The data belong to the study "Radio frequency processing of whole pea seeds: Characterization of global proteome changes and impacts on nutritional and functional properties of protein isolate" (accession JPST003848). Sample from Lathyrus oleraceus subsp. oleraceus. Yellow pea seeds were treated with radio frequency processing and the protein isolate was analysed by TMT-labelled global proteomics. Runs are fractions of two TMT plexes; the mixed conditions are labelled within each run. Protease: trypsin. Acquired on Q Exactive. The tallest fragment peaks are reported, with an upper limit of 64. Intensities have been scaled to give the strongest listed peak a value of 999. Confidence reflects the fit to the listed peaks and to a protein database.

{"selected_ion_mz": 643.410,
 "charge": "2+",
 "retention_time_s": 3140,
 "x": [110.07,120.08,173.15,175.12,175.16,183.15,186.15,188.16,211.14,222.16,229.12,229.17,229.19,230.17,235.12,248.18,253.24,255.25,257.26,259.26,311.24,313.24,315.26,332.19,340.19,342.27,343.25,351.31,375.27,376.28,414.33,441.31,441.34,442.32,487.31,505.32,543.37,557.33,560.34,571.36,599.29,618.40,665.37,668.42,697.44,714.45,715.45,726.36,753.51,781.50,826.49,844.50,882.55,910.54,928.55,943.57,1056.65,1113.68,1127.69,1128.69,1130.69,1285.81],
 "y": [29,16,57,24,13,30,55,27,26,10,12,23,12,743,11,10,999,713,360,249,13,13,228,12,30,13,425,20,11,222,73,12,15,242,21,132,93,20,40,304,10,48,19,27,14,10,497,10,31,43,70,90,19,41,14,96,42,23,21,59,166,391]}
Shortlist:
1. [TMT6plex]-LVEPLEK[TMT6plex] (98%)
Chemical formula: C54[13C]8H106N10[15N]2O16; Matched intensity: 55%; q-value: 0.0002; Measured neutral mass: 1284.805 Da; Residues the ladder does not order: none
Fragment ions: 230.17 = intact tag, 315.26 = a1, 340.19 = int(EPL), 343.25 = b1, 376.28 = y1, 414.33 = a2, 442.32 = b2, 487.31 = y2-H2O, 505.32 = y2, 543.37 = a3, 571.36 = b3, 618.40 = y3, 668.42 = b4, 697.44 = y4-H2O, 715.45 = y4, 753.51 = a5, 781.50 = b5, 826.49 = y5-H2O, 844.50 = y5, 882.55 = a6, 910.54 = b6, 943.57 = y6, 1285.81 = parent